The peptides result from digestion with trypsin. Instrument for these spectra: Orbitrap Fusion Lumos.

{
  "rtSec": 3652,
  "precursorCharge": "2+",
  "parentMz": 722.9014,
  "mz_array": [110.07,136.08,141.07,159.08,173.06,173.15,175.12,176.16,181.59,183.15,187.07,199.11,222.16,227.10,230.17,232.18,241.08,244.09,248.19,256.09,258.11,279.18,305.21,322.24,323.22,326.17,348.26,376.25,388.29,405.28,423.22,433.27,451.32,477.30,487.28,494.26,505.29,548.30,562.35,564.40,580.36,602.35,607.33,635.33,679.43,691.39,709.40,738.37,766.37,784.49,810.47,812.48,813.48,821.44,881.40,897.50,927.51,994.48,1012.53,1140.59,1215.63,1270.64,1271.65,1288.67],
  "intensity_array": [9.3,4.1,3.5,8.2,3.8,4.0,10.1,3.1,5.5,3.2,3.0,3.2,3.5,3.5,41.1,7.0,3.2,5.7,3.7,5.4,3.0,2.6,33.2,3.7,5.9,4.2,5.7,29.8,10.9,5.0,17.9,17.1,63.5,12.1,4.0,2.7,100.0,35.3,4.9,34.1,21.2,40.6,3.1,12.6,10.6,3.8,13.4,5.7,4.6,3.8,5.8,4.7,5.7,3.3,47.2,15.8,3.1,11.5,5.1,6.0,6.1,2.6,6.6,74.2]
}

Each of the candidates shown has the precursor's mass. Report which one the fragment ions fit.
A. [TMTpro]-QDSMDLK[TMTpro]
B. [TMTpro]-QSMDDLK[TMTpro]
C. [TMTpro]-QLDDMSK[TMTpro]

Pick A, [TMTpro]-QDSMDLK[TMTpro]. Matched b and y ion counts: 12 for A, 8 for B and 4 for C.

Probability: 0.99
Ions assigned:
m/z 451.32: y1
m/z 881.40: b5
m/z 548.30: b2
m/z 564.40: y2
m/z 305.21: cleaved tag
m/z 433.27: b1
m/z 897.50: y5
m/z 635.33: b3
m/z 994.48: b6
m/z 679.43: y3
m/z 810.47: y4
m/z 738.37: a4
m/z 1012.53: y6
m/z 405.28: a1
m/z 766.37: b4
m/z 607.33: a3